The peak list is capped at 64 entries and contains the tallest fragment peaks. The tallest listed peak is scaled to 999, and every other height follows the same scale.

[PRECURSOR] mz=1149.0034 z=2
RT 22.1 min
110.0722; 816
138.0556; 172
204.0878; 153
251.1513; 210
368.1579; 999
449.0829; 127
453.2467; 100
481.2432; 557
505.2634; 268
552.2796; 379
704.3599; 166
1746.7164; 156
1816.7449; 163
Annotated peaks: 110.0722 -> imm. H, 251.1513 -> int HL, 368.1579 -> b3, 453.2467 -> a4, 481.2432 -> b4, 505.2634 -> y4, 552.2796 -> b5, 704.3599 -> y6, 1816.7449 -> y17
Sequence: TEHLASC[Carbamidomethyl]SEDSTTSSAQTQEK - 90%
Modified residues: carbamidomethylation on C7
Calculated monoisotopic mass: 2295.9761 Da
Intensity explained: 86%
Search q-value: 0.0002
Protein match: Thiol proteinase inhibitor (KNG1, A0A5F5PUE2)
Protein positions: 533-553
Species: Equus caballus
Measured neutral mass: 2295.992 Da
Order not shown by the fragments: T1-H3, S6-S15, A16-Q17, T18-K21

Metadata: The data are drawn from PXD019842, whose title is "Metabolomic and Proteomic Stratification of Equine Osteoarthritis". Derived from Equus caballus. Conditions of this sample: material: synovial fluid; extract: ProteoMiner depleted. Digestion of the proteins employed trypsin. These spectra were measured on Q Exactive.